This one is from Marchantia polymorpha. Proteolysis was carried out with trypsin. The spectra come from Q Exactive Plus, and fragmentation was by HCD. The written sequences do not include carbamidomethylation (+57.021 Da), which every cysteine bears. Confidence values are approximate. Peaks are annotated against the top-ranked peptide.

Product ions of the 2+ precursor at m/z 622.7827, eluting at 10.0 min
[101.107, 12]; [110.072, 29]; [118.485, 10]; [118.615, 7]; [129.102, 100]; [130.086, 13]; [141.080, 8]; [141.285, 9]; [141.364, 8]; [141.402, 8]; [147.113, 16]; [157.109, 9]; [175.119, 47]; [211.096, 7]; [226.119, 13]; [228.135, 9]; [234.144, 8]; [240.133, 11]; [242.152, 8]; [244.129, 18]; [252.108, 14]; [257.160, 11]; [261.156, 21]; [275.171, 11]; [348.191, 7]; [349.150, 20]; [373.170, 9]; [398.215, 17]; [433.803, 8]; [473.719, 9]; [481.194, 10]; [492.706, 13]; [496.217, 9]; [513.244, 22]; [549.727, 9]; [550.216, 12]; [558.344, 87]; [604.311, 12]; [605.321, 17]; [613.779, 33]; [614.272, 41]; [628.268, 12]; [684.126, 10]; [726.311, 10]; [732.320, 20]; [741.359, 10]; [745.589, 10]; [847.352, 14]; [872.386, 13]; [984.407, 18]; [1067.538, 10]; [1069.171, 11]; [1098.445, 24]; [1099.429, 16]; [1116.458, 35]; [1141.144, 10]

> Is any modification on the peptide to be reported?
No.

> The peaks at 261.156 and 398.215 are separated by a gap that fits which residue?
The distance between the peaks is 137.059, which fits the residue mass of histidine (H), 137.059.

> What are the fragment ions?
| m/z | ion |
|---|---|
| 147.113 | y1 |
| 261.156 | y2 |
| 398.215 | y3 |
| 513.244 | y4 |
| 628.268 | y5 |
| 741.359 | y6 |
| 872.386 | y7 |
| 1116.458 | y9 |
| 244.129 | b2 |
| 373.170 | b3 |
| 732.320 | b6 |
| 847.352 | b7 |
| 984.407 | b8 |
| 492.706 | b8++ |
| 1098.445 | b9 |
| 549.727 | b9++ |
| 129.102 | y1-H2O |
| 130.086 | y1-NH3 |
| 496.217 | y4-NH3 |
| 1099.429 | y9-NH3 |
| 550.216 | y9-NH3++ |
| 226.119 | b2-H2O |
| 101.107 | a1 |
| 613.779 | p-H2O++ |
| 614.272 | p-NH3++ |
| 252.108 | internal HN |
| 110.072 | immonium H |

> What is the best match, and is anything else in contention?
KDEMLDDHNK (confidence 0.99)

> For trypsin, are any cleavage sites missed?
No cut occurred after K1, so the count is 1.

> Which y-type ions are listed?
y1, y2, y3, y4, y5, y6, y7 and y9.